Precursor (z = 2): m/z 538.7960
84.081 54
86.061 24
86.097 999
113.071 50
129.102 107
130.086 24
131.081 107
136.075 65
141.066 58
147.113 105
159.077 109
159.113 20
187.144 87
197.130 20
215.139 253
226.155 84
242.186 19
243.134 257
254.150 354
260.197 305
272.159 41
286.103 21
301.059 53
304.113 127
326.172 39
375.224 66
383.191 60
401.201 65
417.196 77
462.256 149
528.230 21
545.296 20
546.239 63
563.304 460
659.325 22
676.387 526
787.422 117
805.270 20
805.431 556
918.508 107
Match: GTIEITSDLK
Posterior probability: 99%
Modifications: none
Calculated monoisotopic mass: 1075.5761 Da
Precursor error: +1.2 ppm
Cleavages seen: 8 of 9
Species: Verticillium dahliae
Residues whose order the peaks leave open: G1-T2
Annotation: {"147.113": "y1", "260.197": "y2", "375.224": "y3", "462.256": "y4", "563.304": "y5", "676.387": "y6", "805.431": "y7", "918.508": "y8", "159.077": "b2", "272.159": "b3", "401.201": "b4", "129.102": "y1-18", "130.086": "y1-17", "242.186": "y2-18", "545.296": "y5-18", "787.422": "y7-18", "141.066": "b2-18", "254.150": "b3-18", "383.191": "b4-18", "131.081": "a2", "187.144": "TI-28 internal", "197.130": "TI-18 internal", "215.139": "TI internal", "243.134": "IE internal", "286.103": "TSD-18 internal", "304.113": "TSD internal", "417.196": "ITSD internal", "84.081": "immonium K-17", "86.097": "immonium L/I"}

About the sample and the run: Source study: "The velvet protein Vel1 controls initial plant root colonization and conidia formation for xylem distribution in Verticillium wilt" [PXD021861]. The sample derives from Verticillium dahliae JR2. Experimental condition: strain: JR2; material: mycelium; medium: potato dextrose medium; time: 72 h growth; extract: GFP-Trap affinity pull-down. Enzyme: trypsin. The mass spectrometer used for acquisition was Q Exactive HF. The peak lists were processed by MaxQuant, which moves fragments of known charge to their 1+ m/z.